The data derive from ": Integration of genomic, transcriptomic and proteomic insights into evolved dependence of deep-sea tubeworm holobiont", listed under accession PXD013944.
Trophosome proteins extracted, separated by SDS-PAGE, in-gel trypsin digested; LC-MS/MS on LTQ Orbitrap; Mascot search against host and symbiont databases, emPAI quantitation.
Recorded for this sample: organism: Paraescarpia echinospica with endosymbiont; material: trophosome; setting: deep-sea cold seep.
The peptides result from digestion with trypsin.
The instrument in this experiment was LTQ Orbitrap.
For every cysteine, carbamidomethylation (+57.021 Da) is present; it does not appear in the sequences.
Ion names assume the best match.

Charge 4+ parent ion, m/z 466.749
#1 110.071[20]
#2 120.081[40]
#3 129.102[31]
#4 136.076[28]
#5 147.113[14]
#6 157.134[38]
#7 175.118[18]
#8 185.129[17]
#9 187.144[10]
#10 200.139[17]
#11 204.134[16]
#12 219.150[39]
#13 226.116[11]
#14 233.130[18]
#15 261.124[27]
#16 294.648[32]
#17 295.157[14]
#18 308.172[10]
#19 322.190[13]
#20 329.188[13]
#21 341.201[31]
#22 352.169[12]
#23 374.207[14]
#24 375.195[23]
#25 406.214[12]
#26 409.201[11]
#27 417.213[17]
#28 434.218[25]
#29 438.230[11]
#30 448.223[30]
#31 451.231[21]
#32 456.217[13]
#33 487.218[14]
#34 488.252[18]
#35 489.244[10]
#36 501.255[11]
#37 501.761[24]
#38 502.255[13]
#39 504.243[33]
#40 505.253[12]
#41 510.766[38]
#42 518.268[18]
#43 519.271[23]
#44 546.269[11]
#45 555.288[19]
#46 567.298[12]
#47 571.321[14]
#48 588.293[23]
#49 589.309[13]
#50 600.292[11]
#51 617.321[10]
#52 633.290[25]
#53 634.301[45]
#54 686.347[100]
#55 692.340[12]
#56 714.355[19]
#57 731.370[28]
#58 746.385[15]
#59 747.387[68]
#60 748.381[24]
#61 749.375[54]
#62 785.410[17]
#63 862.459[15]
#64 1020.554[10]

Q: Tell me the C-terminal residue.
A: The residue is lysine (K).

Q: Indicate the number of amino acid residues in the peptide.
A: Residue count: 17.

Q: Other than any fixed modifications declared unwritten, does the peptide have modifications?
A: None.

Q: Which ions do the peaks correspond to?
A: 110.071 [imm. H], 129.102 [y1-H2O+], 136.076 [imm. Y], 147.113 [y1+], 204.134 [y2+], 226.116 [b2-H2O+], 308.172 [int. IGH], 374.207 [int. PYI], 375.195 [y7++], 456.217 [y4+], 487.218 [b4-NH3+], 488.252 [int. PYIN], 501.761 [b9++], 502.255 [y10-NH3++], 504.243 [b4+], 510.766 [y10++], 555.288 [y5+], 567.298 [y11++], 600.292 [b5-NH3+], 617.321 [b5+], 692.340 [y6+], 714.355 [b6-NH3+], 731.370 [b6+], 749.375 [y7+], 862.459 [y8+]

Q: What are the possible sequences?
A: DKPYINIGTIGHVDHGK
Est. probability: 99%
Not ruled out: n/a

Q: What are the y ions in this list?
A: y1, y2, y4, y5, y6, y7, y8, y10 and y11.

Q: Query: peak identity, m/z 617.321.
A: m/z 617.321 is identified as b5+, representing the first 5 residues (DKPYI), charge 1+.